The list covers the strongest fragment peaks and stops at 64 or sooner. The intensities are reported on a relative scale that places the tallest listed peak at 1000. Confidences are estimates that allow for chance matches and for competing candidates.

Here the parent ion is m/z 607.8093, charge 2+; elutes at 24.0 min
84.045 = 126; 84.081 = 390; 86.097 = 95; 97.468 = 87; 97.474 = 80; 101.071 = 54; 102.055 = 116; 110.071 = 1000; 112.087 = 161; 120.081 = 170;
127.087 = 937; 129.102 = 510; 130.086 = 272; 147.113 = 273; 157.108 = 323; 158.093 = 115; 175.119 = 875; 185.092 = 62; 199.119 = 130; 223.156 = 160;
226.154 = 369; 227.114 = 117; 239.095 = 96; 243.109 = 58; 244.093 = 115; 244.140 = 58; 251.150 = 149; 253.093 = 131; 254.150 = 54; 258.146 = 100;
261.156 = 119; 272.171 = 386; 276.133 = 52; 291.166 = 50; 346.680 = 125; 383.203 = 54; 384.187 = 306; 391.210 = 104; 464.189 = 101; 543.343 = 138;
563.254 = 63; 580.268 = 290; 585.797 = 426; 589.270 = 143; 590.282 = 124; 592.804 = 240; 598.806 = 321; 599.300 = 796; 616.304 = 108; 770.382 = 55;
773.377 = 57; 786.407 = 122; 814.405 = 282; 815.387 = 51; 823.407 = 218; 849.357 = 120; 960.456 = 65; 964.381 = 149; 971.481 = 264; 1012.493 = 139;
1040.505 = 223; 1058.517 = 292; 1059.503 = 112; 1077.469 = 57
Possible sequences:
- RSPTSSPTPQ[+0.9840]R (firm)
Calculated mass: 1213.6051 Da
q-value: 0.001
Protein match: Dynamin-1 (Dnm1, P39053)
Observed mass: 1213.604 Da
Peak labels:
* 175.119 = y1+
* 773.377 = y7+
* 971.481 = y9+
* 1058.517 = y10+
* 244.140 = b2+
* 616.304 = b6+
* 814.405 = b8+
* 1040.505 = b10+
* 157.108 = y1-H2O+
* 158.093 = y1-NH3+
* 383.203 = y3-H2O+
* 384.187 = y3-NH3+
* 227.114 = b2-NH3+
* 786.407 = a8+
* 598.806 = precursor-H2O++
* 599.300 = precursor-NH3++
* 112.087 = imm R-NH3

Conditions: Taxonomy: Mus musculus. Sample details: genotype: wild type. The protein sample was treated with trypsin for digestion. Which instrument and fragmentation? Q Exactive Plus and HCD.